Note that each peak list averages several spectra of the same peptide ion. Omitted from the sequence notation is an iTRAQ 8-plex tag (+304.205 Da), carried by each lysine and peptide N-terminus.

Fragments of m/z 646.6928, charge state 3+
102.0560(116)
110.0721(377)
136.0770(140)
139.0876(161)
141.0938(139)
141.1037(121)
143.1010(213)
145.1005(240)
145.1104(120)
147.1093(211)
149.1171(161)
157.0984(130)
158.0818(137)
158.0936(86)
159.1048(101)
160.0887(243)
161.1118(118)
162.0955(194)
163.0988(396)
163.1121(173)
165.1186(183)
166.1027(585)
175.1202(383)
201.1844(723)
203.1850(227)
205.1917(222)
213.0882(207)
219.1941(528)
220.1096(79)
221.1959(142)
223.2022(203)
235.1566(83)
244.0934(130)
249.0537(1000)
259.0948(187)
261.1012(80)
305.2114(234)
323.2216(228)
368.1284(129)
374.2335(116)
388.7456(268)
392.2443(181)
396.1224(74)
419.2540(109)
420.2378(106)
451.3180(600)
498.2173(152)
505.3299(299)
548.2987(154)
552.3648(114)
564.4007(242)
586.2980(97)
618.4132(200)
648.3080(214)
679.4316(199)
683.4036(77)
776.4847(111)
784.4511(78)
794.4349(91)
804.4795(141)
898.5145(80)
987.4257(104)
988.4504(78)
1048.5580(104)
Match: SLIADEDNPN[Deamidated]LK 99%
Modified residues: deamidation on N10
Share of listed intensity explained: 21%
Interpreted peaks: 102.0560 [immonium E] | 305.2114 [intact tag] | 388.7456 [y4 2+] | 392.2443 [b1] | 451.3180 [y1] | 505.3299 [b2] | 564.4007 [y2] | 618.4132 [b3] | 679.4316 [y3] | 776.4847 [y4] | 804.4795 [b5] | 1048.5580 [b7]

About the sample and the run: Sample organism: Escherichia coli. Fragmentation used: HCD.